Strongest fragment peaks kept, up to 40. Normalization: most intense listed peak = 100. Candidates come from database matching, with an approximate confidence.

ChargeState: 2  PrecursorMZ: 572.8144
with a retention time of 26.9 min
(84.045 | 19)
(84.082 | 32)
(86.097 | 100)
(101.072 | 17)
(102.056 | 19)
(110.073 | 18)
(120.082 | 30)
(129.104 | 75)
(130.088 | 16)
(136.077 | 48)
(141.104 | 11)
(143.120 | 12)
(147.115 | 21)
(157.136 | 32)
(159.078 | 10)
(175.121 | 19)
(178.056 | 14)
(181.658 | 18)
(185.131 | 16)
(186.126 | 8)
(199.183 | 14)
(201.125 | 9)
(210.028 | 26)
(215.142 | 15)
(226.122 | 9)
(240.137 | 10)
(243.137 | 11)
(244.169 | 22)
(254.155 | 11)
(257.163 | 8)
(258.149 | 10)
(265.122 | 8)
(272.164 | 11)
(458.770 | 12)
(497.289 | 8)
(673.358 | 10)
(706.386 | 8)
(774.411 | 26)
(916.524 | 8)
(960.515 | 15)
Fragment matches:
y1 147.115
y2 244.169
y7 673.358
y8 774.411
y10 960.515
b2 185.131
b3 272.164
y1-H2O 129.104
y1-NH3 130.088
b3-H2O 254.155
a2 157.136
E-H2O immonium 84.045
K-NH3 immonium 84.082
L/I immonium 86.097
E immonium 102.056
Match: ALSVTAATGEPK
Est. probability: 0.99
Modified residues: none
Chemical formula: C49H85N13O18
Mass error: +0.6 ppm
Explained intensity: 54%
Order taken from the database: A1-L2, A6-E10

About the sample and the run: The specimen is from Mus musculus. Sample details: material: keratinocytes; genotype: Cre-inducible TurboID-MAP3K1 transgenic. The peptides result from digestion with trypsin. The spectra come from Orbitrap Eclipse, and fragmentation was by HCD.